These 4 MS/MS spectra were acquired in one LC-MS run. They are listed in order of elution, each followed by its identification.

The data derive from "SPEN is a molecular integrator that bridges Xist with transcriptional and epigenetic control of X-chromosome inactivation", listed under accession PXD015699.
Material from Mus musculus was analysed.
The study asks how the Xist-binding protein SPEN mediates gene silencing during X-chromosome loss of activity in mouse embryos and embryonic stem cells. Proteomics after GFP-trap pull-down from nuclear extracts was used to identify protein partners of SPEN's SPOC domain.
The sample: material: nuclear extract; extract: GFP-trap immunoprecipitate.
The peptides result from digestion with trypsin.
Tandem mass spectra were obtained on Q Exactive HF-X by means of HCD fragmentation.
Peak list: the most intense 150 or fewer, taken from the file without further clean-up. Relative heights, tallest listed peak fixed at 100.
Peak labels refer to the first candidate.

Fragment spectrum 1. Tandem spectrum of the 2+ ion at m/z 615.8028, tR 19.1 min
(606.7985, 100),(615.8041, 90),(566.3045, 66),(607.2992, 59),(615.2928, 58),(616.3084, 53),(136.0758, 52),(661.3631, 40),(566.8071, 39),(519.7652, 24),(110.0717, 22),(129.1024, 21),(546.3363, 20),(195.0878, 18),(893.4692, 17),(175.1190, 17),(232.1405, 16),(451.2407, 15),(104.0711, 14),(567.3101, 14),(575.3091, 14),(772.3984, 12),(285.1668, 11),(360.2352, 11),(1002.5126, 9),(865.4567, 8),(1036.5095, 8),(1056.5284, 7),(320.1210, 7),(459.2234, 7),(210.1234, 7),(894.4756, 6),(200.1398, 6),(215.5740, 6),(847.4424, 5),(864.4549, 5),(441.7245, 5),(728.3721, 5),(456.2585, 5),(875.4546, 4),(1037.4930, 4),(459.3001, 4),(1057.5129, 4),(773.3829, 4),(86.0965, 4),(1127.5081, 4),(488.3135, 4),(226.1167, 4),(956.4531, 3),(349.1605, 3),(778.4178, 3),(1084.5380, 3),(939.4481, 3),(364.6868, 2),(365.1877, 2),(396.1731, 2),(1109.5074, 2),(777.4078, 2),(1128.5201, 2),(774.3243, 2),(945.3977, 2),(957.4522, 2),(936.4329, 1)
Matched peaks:
175.1190 y1
728.3721 y8
364.6868 y8^2+
441.7245 y10^2+
939.4481 y11
1036.5095 y12
195.0878 b2
349.1605 b4
606.7985 prec-H2O^2+
615.8041 prec^2+
110.0717 immonium H
365.1877 y8^2+ 13C
607.2992 prec-H2O^2+ 13C
616.3084 prec^2+ 13C
Sequences that fit:
- HGPGPGPPSGGSAR | good
Elemental formula: C51H79N19O17; Error: +0.7 ppm; Residues the ladder does not order: H1-G2, P5-G6, P7-A13

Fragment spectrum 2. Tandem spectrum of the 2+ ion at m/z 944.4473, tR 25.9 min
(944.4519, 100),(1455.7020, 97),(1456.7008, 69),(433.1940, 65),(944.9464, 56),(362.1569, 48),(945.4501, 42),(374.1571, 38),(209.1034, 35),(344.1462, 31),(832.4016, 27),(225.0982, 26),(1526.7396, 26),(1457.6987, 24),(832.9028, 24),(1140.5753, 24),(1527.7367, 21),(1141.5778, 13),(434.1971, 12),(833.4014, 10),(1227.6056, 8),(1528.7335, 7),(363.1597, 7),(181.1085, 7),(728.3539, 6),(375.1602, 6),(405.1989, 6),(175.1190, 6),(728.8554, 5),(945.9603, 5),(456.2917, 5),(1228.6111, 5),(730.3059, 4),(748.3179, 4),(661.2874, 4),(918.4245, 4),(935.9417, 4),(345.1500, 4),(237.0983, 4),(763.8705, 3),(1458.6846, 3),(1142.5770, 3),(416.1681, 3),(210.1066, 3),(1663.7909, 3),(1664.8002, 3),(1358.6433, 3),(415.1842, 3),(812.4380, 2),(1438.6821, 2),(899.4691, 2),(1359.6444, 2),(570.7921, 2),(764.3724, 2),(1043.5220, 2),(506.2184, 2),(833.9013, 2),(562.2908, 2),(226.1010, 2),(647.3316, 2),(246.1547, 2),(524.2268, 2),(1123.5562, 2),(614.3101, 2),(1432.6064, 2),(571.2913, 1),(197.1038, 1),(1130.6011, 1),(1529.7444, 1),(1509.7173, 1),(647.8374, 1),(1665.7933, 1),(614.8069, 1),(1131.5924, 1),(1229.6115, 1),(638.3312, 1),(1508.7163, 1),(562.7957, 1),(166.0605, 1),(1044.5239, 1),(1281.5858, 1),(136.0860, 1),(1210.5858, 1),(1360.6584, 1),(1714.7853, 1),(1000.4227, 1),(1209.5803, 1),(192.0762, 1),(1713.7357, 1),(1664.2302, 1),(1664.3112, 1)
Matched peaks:
175.1190 y1
246.1547 y2
456.2917 y4
812.4380 y9
899.4691 y10
1043.5220 y12
1140.5753 y13
570.7921 y13^2+
1227.6056 y14
614.3101 y14^2+
1358.6433 y15
1455.7020 y16
728.3539 y16^2+
1526.7396 y17
763.8705 y17^2+
1663.7909 y18
832.4016 y18^2+
225.0982 b2
362.1569 b3
433.1940 b4
661.2874 b6
748.3179 b7
1432.6064 b16
1123.5562 y13-NH3
1210.5858 y14-NH3
1438.6821 y16-NH3
1508.7163 y17-H2O
1509.7173 y17-NH3
344.1462 b3-H2O
415.1842 b4-H2O
730.3059 b7-H2O
197.1038 a2
405.1989 a4
935.9417 prec-NH3^2+
944.4519 prec^2+
181.1085 HA-CO internal
209.1034 HA internal
210.1066 HA internal 13C
226.1010 b2 13C
345.1500 b3-H2O 13C
363.1597 b3 13C
434.1971 b4 13C
571.2913 y13^2+ 13C
614.8069 y14^2+ 13C
728.8554 y16^2+ 13C
764.3724 y17^2+ 13C
832.9028 y18^2+ 13C
833.4014 y18^2+ 13C2
833.9013 y18^2+ 13C3
944.9464 prec^2+ 13C
945.4501 prec^2+ 13C2
945.9603 prec^2+ 13C3
1044.5239 y12 13C
1141.5778 y13 13C
1142.5770 y13 13C2
1228.6111 y14 13C
1229.6115 y14 13C2
1359.6444 y15 13C
1360.6584 y15 13C2
1456.7008 y16 13C
1457.6987 y16 13C2
1527.7367 y17 13C
1528.7335 y17 13C2
1529.7444 y17 13C3
1664.8002 y18 13C
1665.7933 y18 13C2
Sequences that fit:
- SHHAPMSPGSSGGGGQPLAR | firm
Elemental formula: C77H122N28O26S; Error: -0.3 ppm; Residues the ladder does not order: S1-H2, G9-S10, G12-Q16, P17-L18

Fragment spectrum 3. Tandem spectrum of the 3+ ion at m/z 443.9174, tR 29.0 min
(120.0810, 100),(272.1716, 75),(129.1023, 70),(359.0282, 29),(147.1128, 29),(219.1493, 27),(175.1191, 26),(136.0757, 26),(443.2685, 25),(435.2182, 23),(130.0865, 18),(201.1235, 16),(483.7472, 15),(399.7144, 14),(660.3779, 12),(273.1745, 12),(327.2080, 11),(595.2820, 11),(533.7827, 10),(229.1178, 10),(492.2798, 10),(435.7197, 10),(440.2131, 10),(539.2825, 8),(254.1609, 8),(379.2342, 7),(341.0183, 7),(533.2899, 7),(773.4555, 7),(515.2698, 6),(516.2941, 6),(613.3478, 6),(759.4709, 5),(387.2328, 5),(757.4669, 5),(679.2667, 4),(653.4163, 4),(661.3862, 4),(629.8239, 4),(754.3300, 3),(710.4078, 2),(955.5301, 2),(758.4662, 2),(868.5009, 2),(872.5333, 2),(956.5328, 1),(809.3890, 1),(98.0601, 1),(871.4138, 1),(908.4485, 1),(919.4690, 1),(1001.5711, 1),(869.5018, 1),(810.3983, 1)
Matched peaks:
147.1128 y1
660.3779 y6
773.4555 y7
387.2328 y7^2+
872.5333 y8
1001.5711 y9
129.1023 y1-H2O
130.0865 y1-NH3
201.1235 y2-NH3
492.2798 y9-H2O^2+
440.2131 b4-H2O
539.2825 b5-H2O
661.3862 y6 13C
Sequences that fit:
- QTVEVLDKAQAK | good
Elemental formula: C57H100N16O20; Error: +0.3 ppm; Residues the ladder does not order: Q1-V3, D7-A11

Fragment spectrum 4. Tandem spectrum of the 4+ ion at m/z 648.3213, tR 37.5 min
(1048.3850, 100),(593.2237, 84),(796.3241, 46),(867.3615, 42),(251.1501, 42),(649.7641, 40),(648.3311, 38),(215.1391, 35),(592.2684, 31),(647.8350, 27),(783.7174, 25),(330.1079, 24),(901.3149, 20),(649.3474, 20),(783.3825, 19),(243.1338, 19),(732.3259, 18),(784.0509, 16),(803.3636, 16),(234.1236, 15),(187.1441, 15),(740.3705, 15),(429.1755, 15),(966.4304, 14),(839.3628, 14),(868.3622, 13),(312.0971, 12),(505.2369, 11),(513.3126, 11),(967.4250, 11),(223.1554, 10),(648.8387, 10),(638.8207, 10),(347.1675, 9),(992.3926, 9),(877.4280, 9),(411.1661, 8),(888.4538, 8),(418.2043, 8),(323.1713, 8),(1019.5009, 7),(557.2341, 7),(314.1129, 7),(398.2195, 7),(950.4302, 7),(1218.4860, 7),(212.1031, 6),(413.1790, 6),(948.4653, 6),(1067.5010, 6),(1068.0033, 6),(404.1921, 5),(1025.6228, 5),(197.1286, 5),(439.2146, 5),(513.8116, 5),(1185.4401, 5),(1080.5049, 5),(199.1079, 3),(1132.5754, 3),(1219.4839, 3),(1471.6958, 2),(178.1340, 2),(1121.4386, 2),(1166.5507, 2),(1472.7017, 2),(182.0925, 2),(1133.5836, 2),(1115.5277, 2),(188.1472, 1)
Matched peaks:
740.3705 y6
877.4280 y7
439.2146 y7^2+
948.4653 y8
1019.5009 y9
1132.5754 y10
1067.5010 y18^2+
783.3825 y20^3+
243.1338 b2
1115.5277 y19-NH3^2+
215.1391 a2
783.7174 y20^3+ 13C
784.0509 y20^3+ 13C2
1068.0033 y18^2+ 13C
1133.5836 y10 13C
Sequences that fit:
- LETLDVDTRDHYLAAHAEQQHK | good
Elemental formula: C111H172N34O38; Error: -0.4 ppm; Residues the ladder does not order: L1-E2, T3-L4, D5-Y12, A17-K22